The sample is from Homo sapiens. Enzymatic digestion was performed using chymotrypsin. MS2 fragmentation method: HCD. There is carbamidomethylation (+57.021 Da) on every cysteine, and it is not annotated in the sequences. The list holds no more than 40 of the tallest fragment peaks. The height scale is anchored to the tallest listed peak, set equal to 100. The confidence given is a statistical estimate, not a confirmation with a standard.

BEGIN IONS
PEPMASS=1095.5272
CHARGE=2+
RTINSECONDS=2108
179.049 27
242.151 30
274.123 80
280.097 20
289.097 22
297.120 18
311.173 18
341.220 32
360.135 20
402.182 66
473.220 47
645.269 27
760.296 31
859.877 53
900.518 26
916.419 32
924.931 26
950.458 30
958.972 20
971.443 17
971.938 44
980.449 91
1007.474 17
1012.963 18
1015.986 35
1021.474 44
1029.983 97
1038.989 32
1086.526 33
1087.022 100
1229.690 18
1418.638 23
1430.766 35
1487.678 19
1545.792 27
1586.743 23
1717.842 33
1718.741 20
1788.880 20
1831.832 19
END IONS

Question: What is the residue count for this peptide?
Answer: Number of residues: 20.

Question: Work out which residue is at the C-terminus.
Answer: Leucine or isoleucine, L/I.

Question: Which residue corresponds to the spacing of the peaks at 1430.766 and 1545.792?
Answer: Gap of 115.026 observed, consistent with residue mass 115.027 for aspartate (D).

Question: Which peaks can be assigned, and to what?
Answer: y8 = 900.518, y11 +SNK = 1229.690, y13 +SN = 1430.766, y14 +D = 1545.792, y16 +GD = 1717.842, y17 +A = 1788.880, y18++ +Q = 958.972, y19++ +C = 1038.989, b2 +LC = 274.123, b3 +Q = 402.182, b4 +A = 473.220, b6 +GD = 645.269, b7 +D = 760.296, b13 = 1418.638, b16 +NAD = 1718.741, b16++ = 859.877, b17 +L = 1831.832, b17++ = 916.419, b18++ +Q = 980.449, b19++ +V = 1029.983, y3-H2O = 341.220, y18-NH3++ = 950.458, b18-H2O++ = 971.443, b18-NH3++ = 971.938, b19-NH3++ = 1021.474, precursor-H2O++ = 1086.526, precursor-NH3++ = 1087.022, internal-LQ = 242.151, internal-CQ = 289.097, internal-CQA = 360.135

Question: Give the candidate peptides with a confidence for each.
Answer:
1. LCQAGDDSNSNKKNADLQVL	99%

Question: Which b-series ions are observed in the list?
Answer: b2, b3, b4, b6, b7, b13, b16, b17, b18 and b19.